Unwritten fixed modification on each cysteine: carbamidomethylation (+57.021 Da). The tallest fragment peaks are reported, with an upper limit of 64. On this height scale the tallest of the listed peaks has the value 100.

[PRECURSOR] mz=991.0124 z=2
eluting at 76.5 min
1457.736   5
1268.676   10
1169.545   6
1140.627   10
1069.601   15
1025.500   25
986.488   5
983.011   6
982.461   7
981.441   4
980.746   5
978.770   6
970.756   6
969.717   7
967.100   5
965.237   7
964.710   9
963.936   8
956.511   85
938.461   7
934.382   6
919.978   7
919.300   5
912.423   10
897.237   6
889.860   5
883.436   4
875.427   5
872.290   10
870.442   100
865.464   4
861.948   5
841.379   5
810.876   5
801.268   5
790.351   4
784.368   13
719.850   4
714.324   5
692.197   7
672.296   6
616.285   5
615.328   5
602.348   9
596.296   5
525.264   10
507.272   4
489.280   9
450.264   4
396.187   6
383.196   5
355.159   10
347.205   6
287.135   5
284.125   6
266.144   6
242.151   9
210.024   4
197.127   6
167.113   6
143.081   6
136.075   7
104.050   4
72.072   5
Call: AAVPADGMQAIPEQLAATAR
Confidence in the match: strong, 90%
Formula: C84H141N25O28S
Precursor mass error: +0.2 ppm
Share of listed intensity explained: 55%
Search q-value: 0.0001
Species: Haloferax mediterranei
Neutral mass: 1980.010 Da
Order not shown by the fragments: P4-D6, G7-M8, P12-L15, T18-R20
Fragment annotation:
ion	m/z
y3	347.205
y5	489.280
y9	956.511
y10	1069.601
y11	1140.627
y12	1268.676
y17²⁺	870.442
y18²⁺	919.978
b2	143.081
b3	242.151
b6	525.264
b9	841.379
b10	912.423
b11	1025.500
internal-VP	197.127
internal-PAD	284.125
internal-PEQ	355.159
imm(M)	104.050

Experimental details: Species of origin: Haloferax mediterranei ATCC 33500. Recorded for this sample: strain: R-4 (ATCC 33500); material: membrane fraction (detergent micelles); genotype: wild type; treatment: anaerobic with 50 mM nitrate (denitrifying); time: 6 days anaerobic incubation; medium: 20% salt water with 0.5% yeast extract; extract: Triton X-100 solubilised membrane proteins; method: reversed-phase peptide LC, positive ESI QTOF, Auto MS/MS. Proteolysis was carried out with trypsin. The technique used to fragment the peptides was CID.